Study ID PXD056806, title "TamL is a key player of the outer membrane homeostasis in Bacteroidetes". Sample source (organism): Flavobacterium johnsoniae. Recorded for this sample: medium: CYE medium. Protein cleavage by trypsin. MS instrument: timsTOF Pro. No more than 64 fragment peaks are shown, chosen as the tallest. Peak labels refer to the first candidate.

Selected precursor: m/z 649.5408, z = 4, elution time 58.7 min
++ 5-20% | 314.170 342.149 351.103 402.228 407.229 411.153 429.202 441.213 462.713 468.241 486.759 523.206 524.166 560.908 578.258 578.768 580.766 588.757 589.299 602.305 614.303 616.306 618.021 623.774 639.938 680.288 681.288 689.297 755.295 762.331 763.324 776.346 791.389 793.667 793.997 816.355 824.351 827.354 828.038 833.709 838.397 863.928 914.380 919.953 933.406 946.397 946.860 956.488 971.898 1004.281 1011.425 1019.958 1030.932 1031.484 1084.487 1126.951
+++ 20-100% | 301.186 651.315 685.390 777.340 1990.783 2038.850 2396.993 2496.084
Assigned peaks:
b3: 314.170
y3: 407.229
b4: 429.202
y10(2+): 580.766
y17(3+): 680.288
y17-NH3(2+): 1011.425
y9: 1031.484
y17: 2038.850
y20: 2396.993
y21: 2496.084
Possible identities: {"VVN[Deamidated]DKPDFEC[Carbamidomethyl]MVEGHTDDVPYK": 0.25}